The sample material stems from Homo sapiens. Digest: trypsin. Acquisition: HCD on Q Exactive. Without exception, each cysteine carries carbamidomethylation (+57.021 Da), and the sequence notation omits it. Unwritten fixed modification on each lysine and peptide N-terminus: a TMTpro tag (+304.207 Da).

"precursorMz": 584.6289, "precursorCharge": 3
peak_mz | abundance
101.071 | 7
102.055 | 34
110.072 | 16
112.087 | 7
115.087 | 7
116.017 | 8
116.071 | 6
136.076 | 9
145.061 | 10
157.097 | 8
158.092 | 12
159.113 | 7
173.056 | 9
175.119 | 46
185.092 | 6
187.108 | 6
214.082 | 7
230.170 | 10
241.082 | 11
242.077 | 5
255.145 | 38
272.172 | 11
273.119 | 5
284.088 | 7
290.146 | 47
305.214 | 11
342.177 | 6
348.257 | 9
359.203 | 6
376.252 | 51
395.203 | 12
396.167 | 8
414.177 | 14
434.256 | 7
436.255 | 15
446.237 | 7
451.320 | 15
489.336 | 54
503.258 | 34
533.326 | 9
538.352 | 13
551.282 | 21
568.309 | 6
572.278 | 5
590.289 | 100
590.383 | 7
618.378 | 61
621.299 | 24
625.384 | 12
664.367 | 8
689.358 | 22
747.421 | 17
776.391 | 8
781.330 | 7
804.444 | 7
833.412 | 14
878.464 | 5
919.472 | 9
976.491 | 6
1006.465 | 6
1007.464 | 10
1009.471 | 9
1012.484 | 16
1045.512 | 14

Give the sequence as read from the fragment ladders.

The 3+ precursor at m/z 584.6289 corresponds to a neutral mass of 1750.865 Da.

The y series is read from the C-terminus and starts from water plus a proton (19.018):
y1 175.119: +156.101 = R
y2 272.172: +97.053 = P
y3 359.203: +87.031 = S
y4 446.237: +87.034 = S
y5 503.258: +57.021 = G
y6 590.289: +87.031 = S
y7 689.358: +99.069 = V
y8 776.391: +87.033 = S
y9 833.412: +57.021 = G
Remaining mass between the last y ion and MH+: 918.46 = unidentified residues

With a proton (1.007) as the starting point, the b ladder from the N-terminus reads:
b1 376.252: +375.245 = A with the terminal +304.21
b2 489.336: +113.084 = L/I
b3 618.378: +129.042 = E
b4 747.421: +129.043 = E
b5 804.444: +57.023 = G
b6 919.472: +115.028 = D
b7 976.491: +57.019 = G

The spectrum matches ALEEGDGSVSGSSPR, whose calculated mass is 1750.866 Da. The masses do not tell L from I, so that choice is not read from the ladders.

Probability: 0.99
Annotated peaks:
- 590.289: y6
- 618.378: b3
- 489.336: b2
- 376.252: b1
- 175.119: y1
- 255.145: y2-NH3
- 102.055: E immonium
- 503.258: y5
- 689.358: y7
- 747.421: b4
- 1045.512: b8-H2O
- 833.412: y9
- 158.092: y1-NH3
- 272.172: y2
- 305.214: tag ion
- 145.061: int(GS)
- 173.056: int(GD)
- 919.472: b6
- 348.257: a1
- 776.391: y8
- 157.097: int(SP-CO)
- 159.113: int(SV-CO)
- 590.383: a3
- 446.237: y4
- 112.087: R-NH3 immonium
- 804.444: b5
- 185.092: int(SP)
- 359.203: y3
- 187.108: int(SV)
- 342.177: y3-NH3
- 976.491: b7
- 572.278: y6-H2O